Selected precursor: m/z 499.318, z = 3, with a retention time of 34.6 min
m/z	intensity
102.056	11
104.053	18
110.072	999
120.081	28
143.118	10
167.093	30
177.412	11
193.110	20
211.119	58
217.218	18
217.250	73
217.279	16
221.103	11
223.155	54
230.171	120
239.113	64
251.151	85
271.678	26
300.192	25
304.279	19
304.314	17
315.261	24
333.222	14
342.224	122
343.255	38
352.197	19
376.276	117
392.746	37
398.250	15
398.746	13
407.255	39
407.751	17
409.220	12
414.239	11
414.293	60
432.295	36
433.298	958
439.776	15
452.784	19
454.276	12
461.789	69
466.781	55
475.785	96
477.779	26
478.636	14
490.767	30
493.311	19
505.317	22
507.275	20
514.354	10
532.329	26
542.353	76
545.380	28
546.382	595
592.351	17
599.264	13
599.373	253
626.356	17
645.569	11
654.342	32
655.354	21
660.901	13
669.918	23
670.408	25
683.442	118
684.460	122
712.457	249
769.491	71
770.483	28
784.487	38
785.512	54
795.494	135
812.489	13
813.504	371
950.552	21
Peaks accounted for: y1 +K[TMT6plex] at 376.276 | y2 +G at 433.298 | y3 +L at 546.382 | y4 +H at 683.442 | y4++ at 342.224 | y5 +T at 784.487 | y5++ at 392.746 | b1 +[TMT6plex]-L at 343.255 | b2 +A at 414.293 | b3 +Q at 542.353 | b4 +G at 599.373 | b5 +L at 712.457 | b6 +T at 813.504 | b7 +H at 950.552 | b7++ at 475.785 | b8++ +L at 532.329 | b6-H2O at 795.494 | b7-H2O++ at 466.781 | a1 at 315.261 | a3 at 514.354 | a5 at 684.460 | a6 at 785.512 | precursor-H2O+++ at 493.311 | int(TH-CO) at 211.119 | int(TH-H2O) at 221.103 | int(HL-CO) at 223.155 | int(TH) at 239.113 | int(HL) at 251.151 | int(LTH) at 352.197 | int(GLTH) at 409.220 | immonium H at 110.072 | cleaved tag at 230.171
Proposed peptides:
* [TMT6plex]-LAQGLTHLGK[TMT6plex] | 99%
PTMs: a TMT 6/10/11-plex tag on the N-terminus and a TMT 6/10/11-plex tag on K10
Calculated monoisotopic mass: 1494.9288 Da
Intensity explained: 83%
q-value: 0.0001
Protein: 26S proteasome non-ATPase regulatory subunit 2 (Psmd2, Q4FZT9)
Position in protein: 764-773
Observed mass: 1494.932 Da

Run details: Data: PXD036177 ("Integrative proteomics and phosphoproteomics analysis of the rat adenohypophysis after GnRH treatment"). The sample was taken from Rattus norvegicus. Proteolytic enzyme: trypsin. Precursors were fragmented using HCD; instrument: Q Exactive HF.